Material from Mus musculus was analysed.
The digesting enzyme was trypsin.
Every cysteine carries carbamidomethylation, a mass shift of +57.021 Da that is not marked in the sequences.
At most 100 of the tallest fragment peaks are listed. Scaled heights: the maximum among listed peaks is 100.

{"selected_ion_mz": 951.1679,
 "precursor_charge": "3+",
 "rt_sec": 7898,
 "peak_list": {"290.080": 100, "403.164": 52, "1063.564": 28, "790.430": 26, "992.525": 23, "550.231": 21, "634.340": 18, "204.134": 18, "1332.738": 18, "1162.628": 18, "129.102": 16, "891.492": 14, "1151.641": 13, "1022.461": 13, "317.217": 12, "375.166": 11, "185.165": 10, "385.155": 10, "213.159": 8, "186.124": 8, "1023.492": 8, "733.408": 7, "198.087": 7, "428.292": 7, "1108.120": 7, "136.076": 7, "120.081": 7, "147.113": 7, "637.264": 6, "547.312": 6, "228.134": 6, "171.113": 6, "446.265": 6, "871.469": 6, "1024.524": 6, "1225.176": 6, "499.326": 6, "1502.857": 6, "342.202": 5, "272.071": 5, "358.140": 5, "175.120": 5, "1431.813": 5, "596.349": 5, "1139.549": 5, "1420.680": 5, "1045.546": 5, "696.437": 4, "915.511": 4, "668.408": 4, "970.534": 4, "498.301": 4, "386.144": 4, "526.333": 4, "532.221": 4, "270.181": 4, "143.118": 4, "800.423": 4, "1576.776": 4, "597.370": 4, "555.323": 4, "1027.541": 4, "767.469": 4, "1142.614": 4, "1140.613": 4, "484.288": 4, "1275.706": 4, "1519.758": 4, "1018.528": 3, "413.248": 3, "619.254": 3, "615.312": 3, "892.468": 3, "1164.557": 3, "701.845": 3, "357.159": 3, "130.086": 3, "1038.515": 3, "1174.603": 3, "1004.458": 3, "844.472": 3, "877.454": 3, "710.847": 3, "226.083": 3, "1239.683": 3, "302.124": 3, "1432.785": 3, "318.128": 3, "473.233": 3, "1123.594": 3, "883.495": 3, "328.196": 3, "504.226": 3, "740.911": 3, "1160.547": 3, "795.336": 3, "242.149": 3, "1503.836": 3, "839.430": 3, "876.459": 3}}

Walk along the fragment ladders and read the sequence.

The precursor's neutral mass is 2850.482 Da, given m/z 951.1679 and charge 3+.

Take water plus a proton (19.018) as the start and read the y series from the C-terminus:
y1 147.113: +128.095 = K
y2 204.134: +57.021 = G
y3 317.217: +113.083 = L/I
y4 446.265: +129.048 = E
y5 547.312: +101.047 = T
y6 634.340: +87.028 = S
y7 733.408: +99.068 = V
y8 790.430: +57.022 = G
y10 992.525: +202.095 = a gap, perhaps A + M, or T + T
y11 1063.564: +71.039 = A
y12 1162.628: +99.064 = V
y13 1275.706: +113.078 = L/I
y14 1332.738: +57.032 = G
y15 1431.813: +99.075 = V
y16 1502.857: +71.044 = A
Remaining mass between the last y ion and MH+: 1348.63 = an unread stretch

b ladder as read from the N-terminus, with a proton (1.007) as the base:
b2 290.080: +289.073 = a gap, perhaps C(+57.02) + E
b3 403.164: +113.084 = L/I
b4 550.231: +147.067 = F
b5 637.264: +87.033 = S
b7 795.336: +158.072 = a gap, perhaps A + S, or G + T
b9 1022.461: +227.125 = a gap, perhaps A + R, or L/I + N, or Q + V
b? 1420.680: +398.219 = an unread stretch
b? 1519.758: +99.078 = V
b? 1576.776: +57.018 = G

From b 1022.461, y 1502.857 and the neutral mass: 327.18 = an unread stretch

From these steps alone: <289.073>LFS<158.072><227.125><327.18>AVGLVA<202.095>GVSTELGK. L stands for leucine or isoleucine, which have the same mass.

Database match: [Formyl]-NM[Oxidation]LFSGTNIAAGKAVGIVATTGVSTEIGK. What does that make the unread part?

[Formyl]-NM[Oxidation] accounts for the 289.073 gap (calc. 289.073).
GT accounts for the 158.072 gap (calc. 158.069).
NI accounts for the 227.125 gap (calc. 227.127).
AAGK accounts for the 327.18 gap (calc. 327.191).
TT accounts for the 202.095 gap (calc. 202.095).
The peptide's calculated mass is 2850.480 Da.

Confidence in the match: highly likely
Fragment ions: 290.080 b2+ | 403.164 b3+ | 1063.564 y11+ | 790.430 y8+ | 992.525 y10+ | 550.231 b4+ | 634.340 y6+ | 204.134 y2+ | 1332.738 y14+ | 1162.628 y12+ | 129.102 y1-H2O+ | 1151.641 y25++ | 1022.461 b9+ | 317.217 y3+ | 375.166 a3+ | 185.165 internal IV-CO | 385.155 b3-H2O+ | 213.159 internal IV | 186.124 y2-H2O+ | 733.408 y7+ | 1108.120 y24++ | 120.081 imm F | 147.113 y1+ | 637.264 b5+ | 547.312 y5+ | 228.134 internal NI | 171.113 internal AV | 446.265 y4+ | 1225.176 y26++ | 1502.857 y16+ | 272.071 b2-H2O+ | 1431.813 y15+ | 1420.680 b14+ | 1045.546 y11-H2O+ | 915.511 y20++ | 386.144 b3-NH3+ | 532.221 b4-H2O+ | 270.181 internal VGI | 143.118 internal AV-CO | 1576.776 b16+ | 1142.614 y25-H2O++ | 1275.706 y13+ | 1519.758 b15+ | 619.254 b5-H2O+ | 701.845 b14-H2O++ | 130.086 y1-NH3+ | 1004.458 b9-H2O+ | 844.472 y18++ | 710.847 b14++ | 226.083 b2-CH4SO+ | 318.128 internal STE | 328.196 internal AAGK | 795.336 b7+